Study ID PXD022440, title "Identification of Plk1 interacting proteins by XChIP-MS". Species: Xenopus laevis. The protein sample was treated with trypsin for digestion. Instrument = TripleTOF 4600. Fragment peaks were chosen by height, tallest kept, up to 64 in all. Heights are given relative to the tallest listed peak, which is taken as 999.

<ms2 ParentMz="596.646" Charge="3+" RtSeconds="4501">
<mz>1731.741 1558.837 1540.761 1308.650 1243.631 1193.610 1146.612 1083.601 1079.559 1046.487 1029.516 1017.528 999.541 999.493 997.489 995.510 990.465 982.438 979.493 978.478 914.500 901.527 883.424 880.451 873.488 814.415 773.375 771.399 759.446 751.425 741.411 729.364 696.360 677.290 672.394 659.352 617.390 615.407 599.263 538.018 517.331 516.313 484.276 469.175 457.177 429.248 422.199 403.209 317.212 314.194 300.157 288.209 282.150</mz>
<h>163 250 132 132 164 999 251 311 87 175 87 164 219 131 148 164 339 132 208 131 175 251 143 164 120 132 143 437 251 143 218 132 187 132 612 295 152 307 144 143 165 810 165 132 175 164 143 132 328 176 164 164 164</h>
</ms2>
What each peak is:
* 300.157 = internal-PTT
* 317.212 = y3
* 516.313 = y5
* 672.394 = y7
* 741.411 = y8-H2O
* 759.446 = y8
* 771.399 = b8
* 873.488 = y9
* 999.541 = y11-H2O
* 1017.528 = y11
* 1558.837 = y16
Sequence: SAAPTTLEGSNSGVAQLGK
Certainty: 90%
Lower-ranked matches: none
PTMs: none
Cleavages seen: 7 of 18
Residues whose order the peaks leave open: S1-A3, P4-E8, G9-S10, G13-V14, A15-Q16, L17-K19